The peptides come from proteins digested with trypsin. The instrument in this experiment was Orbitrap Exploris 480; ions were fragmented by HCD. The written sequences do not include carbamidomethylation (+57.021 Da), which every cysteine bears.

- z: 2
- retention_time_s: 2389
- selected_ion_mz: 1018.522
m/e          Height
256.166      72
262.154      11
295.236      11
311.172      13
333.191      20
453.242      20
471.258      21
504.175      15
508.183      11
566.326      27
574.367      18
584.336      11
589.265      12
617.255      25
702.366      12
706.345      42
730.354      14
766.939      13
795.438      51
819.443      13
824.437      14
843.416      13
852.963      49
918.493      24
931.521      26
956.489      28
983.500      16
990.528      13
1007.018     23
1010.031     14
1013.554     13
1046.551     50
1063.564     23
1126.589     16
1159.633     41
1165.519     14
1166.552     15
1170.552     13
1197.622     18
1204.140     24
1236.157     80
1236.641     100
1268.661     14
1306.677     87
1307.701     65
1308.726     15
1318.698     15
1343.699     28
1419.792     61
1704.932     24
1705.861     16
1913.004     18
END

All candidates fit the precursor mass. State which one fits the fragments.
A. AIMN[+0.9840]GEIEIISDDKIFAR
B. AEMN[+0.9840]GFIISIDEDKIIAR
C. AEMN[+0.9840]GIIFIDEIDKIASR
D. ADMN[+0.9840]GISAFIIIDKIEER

Answer: C
Totals of matched b and y ions: 4 for A, 7 for B, 16 for C and 0 for D.

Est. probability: 98%
Annotation: 1306.677 -> y11 | 1419.792 -> y12 | 795.438 -> y14 2+ | 1046.551 -> y9 | 852.963 -> y15 2+ | 1159.633 -> y10 | 931.521 -> y8 | 617.255 -> b6 | 1704.932 -> y15 | 918.493 -> y16 2+ | 333.191 -> y3 | 574.367 -> y5 | 504.175 -> b5 | 730.354 -> b7 | 843.416 -> b15-H2O 2+ | 766.939 -> y13 2+ | 589.265 -> a6 | 262.154 -> y2